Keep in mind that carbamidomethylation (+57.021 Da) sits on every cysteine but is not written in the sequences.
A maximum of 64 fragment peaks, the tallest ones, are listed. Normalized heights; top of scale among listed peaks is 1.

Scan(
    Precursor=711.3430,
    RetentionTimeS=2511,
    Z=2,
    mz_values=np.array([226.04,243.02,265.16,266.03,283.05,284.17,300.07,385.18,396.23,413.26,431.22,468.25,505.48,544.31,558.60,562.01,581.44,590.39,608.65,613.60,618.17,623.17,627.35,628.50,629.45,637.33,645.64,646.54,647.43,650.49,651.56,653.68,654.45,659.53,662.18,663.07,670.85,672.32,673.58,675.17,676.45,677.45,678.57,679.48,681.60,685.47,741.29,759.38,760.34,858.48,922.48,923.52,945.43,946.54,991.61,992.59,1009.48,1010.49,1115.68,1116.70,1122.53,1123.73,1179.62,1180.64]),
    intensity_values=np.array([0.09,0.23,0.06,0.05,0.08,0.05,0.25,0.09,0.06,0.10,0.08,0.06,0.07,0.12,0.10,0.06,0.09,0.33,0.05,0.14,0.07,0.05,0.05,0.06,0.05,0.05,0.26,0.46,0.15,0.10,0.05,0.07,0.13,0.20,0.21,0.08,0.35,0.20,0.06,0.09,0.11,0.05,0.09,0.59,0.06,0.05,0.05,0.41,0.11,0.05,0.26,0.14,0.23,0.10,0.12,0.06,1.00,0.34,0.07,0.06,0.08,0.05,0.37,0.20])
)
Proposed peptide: NQGISYSQLM(ox)HK, 0.99
Modified residues: oxidation on M10; Formula: C60H96N18O20S; Calculated monoisotopic mass: 1420.6769 Da; Error: -3.8 ppm; Backbone bonds with an ion: 9 of 11; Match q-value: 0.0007; Species: Mesomycoplasma hyopneumoniae; Stretches of unproven order: N1-Q2, H11-K12
Marked peaks:
- b2-NH3, 226.04
- b2, 243.02
- b3-NH3, 283.05
- y2, 284.17
- b3, 300.07
- a4, 385.18
- b4-NH3, 396.23
- b4, 413.26
- y3, 431.22
- y8++, 505.48
- y4, 544.31
- y9++, 562.01
- y10-H2O++, 581.44
- y10++, 590.39
- y5, 672.32
- y6-H2O, 741.29
- y6, 759.38
- y6 13C, 760.34
- y7, 922.48
- y7 13C, 923.52
- y8, 1009.48
- y8 13C, 1010.49
- y9, 1122.53
- y9 13C, 1123.73
- y10, 1179.62
- y10 13C, 1180.64

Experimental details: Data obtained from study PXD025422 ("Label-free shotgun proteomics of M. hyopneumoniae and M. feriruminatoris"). Organisms in this study: Mesomycoplasma hyopneumoniae 232 and Mycoplasma feriruminatoris. Sample details: strain: 232; material: cells; medium: Hayflick medium without glucose with 0.5% sodium pyruvate; time: 48 h growth. Cleaved with trypsin. These are CID spectra acquired on LTQ Orbitrap Velos. Expect fragment mass errors of up to 0.5 m/z.